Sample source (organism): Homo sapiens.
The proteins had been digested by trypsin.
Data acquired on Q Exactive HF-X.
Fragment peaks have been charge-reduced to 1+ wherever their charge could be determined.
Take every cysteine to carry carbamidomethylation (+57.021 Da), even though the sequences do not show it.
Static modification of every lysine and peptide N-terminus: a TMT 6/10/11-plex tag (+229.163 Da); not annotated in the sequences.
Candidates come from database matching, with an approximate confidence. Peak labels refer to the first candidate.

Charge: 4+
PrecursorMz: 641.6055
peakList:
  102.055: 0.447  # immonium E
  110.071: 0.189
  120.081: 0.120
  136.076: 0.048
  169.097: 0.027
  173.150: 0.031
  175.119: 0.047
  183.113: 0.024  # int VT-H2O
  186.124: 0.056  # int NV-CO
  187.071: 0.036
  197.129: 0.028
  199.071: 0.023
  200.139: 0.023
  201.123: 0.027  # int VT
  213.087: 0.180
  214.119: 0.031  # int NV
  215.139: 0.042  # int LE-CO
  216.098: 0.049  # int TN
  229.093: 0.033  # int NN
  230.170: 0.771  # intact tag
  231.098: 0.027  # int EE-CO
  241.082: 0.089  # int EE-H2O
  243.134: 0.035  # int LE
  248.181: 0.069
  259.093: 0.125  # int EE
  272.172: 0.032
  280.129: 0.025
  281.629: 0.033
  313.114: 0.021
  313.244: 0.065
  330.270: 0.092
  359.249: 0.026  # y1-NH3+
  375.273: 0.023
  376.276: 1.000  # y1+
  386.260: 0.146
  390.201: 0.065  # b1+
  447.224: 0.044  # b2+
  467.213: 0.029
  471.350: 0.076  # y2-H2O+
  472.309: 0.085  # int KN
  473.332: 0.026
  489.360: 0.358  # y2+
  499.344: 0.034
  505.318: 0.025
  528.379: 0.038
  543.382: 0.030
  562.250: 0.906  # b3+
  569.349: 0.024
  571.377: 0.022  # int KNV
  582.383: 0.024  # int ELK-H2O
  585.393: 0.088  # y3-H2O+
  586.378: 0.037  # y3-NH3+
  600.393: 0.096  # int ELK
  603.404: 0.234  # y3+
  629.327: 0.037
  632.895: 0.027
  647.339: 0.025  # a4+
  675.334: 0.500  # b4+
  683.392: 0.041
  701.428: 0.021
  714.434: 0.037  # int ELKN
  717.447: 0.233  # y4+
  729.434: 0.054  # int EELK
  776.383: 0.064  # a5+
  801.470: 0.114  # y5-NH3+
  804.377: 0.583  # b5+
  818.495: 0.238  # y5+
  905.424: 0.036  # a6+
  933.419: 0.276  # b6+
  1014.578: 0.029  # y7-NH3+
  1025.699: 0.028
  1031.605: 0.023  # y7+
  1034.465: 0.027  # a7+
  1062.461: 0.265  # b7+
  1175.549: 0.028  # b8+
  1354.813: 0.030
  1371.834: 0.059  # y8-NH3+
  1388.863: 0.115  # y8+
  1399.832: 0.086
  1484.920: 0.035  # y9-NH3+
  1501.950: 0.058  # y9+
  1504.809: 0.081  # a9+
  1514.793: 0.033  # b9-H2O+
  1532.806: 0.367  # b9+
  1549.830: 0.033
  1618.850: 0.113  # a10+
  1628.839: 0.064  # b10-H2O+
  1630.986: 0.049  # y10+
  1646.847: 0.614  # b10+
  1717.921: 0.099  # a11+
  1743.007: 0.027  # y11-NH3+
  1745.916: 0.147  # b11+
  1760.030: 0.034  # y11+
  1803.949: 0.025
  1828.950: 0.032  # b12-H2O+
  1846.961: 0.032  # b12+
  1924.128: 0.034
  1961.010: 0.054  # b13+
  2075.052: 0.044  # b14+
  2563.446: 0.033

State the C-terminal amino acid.
K (lysine).

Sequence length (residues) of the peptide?
Its length is 16 residues.

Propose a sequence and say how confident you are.
#1 CGDLEEELKNVTNNLK, 0.99

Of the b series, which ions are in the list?
b1, b2, b3, b4, b5, b6, b7, b8, b9, b10, b11, b12, b13 and b14.

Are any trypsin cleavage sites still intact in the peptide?
1 found, after K9.

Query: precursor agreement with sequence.
Since the calculated m/z is 641.6056, the error works out to -0.1 ppm.

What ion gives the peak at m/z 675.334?
The m/z 675.334 peak is b4+, meaning the first 4 residues (CGDL), charge 1+.